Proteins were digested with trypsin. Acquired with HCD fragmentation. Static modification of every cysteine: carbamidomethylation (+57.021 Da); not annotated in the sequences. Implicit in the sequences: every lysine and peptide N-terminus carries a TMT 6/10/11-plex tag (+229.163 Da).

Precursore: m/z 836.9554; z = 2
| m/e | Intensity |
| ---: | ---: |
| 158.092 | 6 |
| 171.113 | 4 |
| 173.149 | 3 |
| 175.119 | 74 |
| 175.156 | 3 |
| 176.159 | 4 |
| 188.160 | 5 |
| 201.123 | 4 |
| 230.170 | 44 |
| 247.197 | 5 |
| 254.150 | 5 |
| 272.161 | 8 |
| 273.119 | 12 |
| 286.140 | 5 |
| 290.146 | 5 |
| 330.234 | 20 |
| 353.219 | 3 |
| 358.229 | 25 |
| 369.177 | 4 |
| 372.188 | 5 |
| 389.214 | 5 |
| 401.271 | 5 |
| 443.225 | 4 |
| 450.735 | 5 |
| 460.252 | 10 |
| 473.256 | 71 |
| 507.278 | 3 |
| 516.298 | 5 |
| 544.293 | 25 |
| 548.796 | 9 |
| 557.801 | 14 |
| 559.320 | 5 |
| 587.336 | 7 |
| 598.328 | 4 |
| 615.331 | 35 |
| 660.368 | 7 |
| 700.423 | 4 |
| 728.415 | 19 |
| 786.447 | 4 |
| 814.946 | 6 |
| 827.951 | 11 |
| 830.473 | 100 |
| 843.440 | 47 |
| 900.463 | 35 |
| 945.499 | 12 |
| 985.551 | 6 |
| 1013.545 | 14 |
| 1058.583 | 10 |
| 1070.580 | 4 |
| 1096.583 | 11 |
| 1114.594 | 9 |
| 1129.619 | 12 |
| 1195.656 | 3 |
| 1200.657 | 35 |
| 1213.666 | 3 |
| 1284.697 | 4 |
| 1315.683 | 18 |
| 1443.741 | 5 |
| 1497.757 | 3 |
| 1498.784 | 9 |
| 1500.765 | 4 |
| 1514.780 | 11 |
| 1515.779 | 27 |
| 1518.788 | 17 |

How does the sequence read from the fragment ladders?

The precursor sits at m/z 836.9554 with charge 2+, so the neutral mass is 1671.896 Da.

y series | from C-terminus | start H2O + H+ (19.018):
y1 175.119: +156.101 = R
y2 290.146: +115.027 = D
y3 389.214: +99.068 = V
y4 460.252: +71.038 = A
y5 559.320: +99.068 = V
y6 660.368: +101.048 = T
y8 830.473: +170.105 = a mass that would fit A + V, or G + L/I
y9 945.499: +115.026 = D
y10 1058.583: +113.084 = L/I
y11 1129.619: +71.036 = A
y12 1200.657: +71.038 = A
y13 1315.683: +115.026 = D
Remaining mass between the last y ion and MH+: 357.22 = Q with the terminal +229.16

b series, N-terminal residue first, counted from a proton (1.007):
b1 358.229: +357.222 = Q with the terminal +229.16
b2 473.256: +115.027 = D
b3 544.293: +71.037 = A
b4 615.331: +71.038 = A
b5 728.415: +113.084 = L/I
b6 843.440: +115.025 = D
b7 900.463: +57.023 = G
b8 1013.545: +113.082 = L/I
b9 1114.594: +101.049 = T
b10 1213.666: +99.072 = V
b11 1284.697: +71.031 = A
b13 1498.784: +214.087 = a mass that would fit D + V
MH+ less water exceeds the last b ion by 156.11, corresponding to R

Assigned peptide QDAALDGITVAVDR, theoretical mass 1671.899 Da. Caveat: nothing in these steps tells L from I.

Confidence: almost certain, 99%
Interpreted peaks:
- 175.12: y1
- 290.15: y2
- 389.21: y3
- 460.25: y4
- 559.32: y5
- 660.37: y6
- 830.47: y8
- 945.50: y9
- 1058.58: y10
- 1129.62: y11
- 1200.66: y12
- 1315.68: y13
- 358.23: b1
- 473.26: b2
- 544.29: b3
- 615.33: b4
- 728.42: b5
- 843.44: b6
- 900.46: b7
- 1013.55: b8
- 1114.59: b9
- 1213.67: b10
- 1284.70: b11
- 1498.78: b13
- 158.09: y1-NH3
- 273.12: y2-NH3
- 372.19: y3-NH3
- 443.23: y4-NH3
- 1096.58: b9-H2O
- 1195.66: b10-H2O
- 330.23: a1
- 516.30: a3
- 587.34: a4
- 700.42: a5
- 985.55: a8
- 827.95: precursor-H2O^2
- 171.11: GI internal
- 201.12: TV internal
- 254.15: GIT-H2O internal
- 272.16: GIT internal
- 286.14: LDG internal
- 230.17: cleaved tag